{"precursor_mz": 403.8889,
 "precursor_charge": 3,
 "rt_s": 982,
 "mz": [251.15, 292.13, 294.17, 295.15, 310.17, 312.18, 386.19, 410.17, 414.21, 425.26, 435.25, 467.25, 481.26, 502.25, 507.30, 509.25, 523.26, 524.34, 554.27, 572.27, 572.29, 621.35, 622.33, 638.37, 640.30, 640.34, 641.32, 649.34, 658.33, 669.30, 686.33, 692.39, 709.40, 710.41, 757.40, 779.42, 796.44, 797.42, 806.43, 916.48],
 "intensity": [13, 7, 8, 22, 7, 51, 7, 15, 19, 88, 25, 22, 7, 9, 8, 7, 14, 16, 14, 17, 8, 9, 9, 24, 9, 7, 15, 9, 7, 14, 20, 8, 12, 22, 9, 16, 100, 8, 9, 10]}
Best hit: YIHSANVLHR 99%
Formula: C54H84N18O14; Theoretical neutral mass: 1208.6414 Da; Explained intensity: 68%; Backbone bonds with an ion: 7 of 9; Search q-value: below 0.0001; Stretches of unproven order: Y1-I2, H9-R10
Labelled peaks: 294.17 is y_2-H2O; 295.15 is y_2-NH3; 312.18 is y_2; 414.21 is b_3; 425.26 is y_3; 467.25 is y_8^2; 507.30 is y_4-NH3; 524.34 is y_4; 554.27 is b_5-H2O; 572.29 is b_5; 621.35 is y_5-NH3; 638.37 is y_5; 658.33 is a_6; 669.30 is b_6-NH3; 686.33 is b_6; 692.39 is y_6-NH3; 709.40 is y_6; 779.42 is y_7-NH3; 796.44 is y_7; 916.48 is y_8-NH3

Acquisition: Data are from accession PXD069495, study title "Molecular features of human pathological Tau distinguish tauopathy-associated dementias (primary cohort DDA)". Sample species: Homo sapiens. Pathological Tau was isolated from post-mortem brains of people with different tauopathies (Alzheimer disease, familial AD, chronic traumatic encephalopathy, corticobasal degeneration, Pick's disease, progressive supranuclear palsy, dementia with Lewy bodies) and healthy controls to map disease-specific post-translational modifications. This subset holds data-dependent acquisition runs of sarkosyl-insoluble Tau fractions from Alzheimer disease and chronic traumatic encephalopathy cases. Conditions of this sample: material: cerebral cortex; clinical group: chronic traumatic encephalopathy; extract: sarkosyl-insoluble fraction. Enzyme: trypsin. Measured on timsTOF Pro.